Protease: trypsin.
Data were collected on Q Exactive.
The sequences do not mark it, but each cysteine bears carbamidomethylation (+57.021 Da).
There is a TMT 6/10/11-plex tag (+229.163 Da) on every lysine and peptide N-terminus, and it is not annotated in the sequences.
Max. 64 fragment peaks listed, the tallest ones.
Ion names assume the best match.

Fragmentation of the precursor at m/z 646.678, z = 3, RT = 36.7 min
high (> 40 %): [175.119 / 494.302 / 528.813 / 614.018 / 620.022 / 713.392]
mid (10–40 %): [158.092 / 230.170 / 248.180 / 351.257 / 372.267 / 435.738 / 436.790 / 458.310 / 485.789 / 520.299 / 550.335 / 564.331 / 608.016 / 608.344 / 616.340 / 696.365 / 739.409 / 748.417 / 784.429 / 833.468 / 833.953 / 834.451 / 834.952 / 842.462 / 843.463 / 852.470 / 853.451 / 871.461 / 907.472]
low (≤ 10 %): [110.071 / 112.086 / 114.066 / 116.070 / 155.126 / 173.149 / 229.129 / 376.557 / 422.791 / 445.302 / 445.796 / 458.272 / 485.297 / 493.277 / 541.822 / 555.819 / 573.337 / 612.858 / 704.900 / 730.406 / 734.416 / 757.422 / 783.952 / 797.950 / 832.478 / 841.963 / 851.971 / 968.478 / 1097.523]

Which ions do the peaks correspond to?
{"y1": 175.119, "y6": 616.340, "y7": 713.392, "y8": 784.429, "b2^2": 372.267, "b3^2": 436.790, "b4^2": 494.302, "y1-NH3": 158.092, "y2-NH3": 229.129, "y7-NH3": 696.365, "y9-H3PO4": 853.451, "y10-H3PO4": 968.478, "y11-H3PO4": 1097.523, "b4-H2O^2": 485.297, "b4-NH3^2": 485.789, "b5-H3PO4^2": 528.813, "b6-H3PO4^2": 564.331, "b7-H3PO4^2": 612.858, "b9-H3PO4^2": 704.900, "b10-H3PO4^2": 748.417, "b11-H3PO4^2": 797.950, "b12-H3PO4^2": 833.468, "p-H3PO4^3": 614.018, "imm(R-NH3)": 112.086, "tag ion": 230.170}

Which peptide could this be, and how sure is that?
#1 KREDS(+79.97)APPSSVAR [near certain, 99%]

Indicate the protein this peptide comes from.
GTP-binding protein 4 (GTPBP4, Q9BZE4), residues 554 to 566.

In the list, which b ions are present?
b2, b3 and b4.

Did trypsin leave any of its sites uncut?
The number of missed sites is 2: after K1 and R2.

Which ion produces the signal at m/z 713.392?
At m/z 713.392 the ion is y7, which denotes the last 7 residues (PPSSVAR), charge 1+.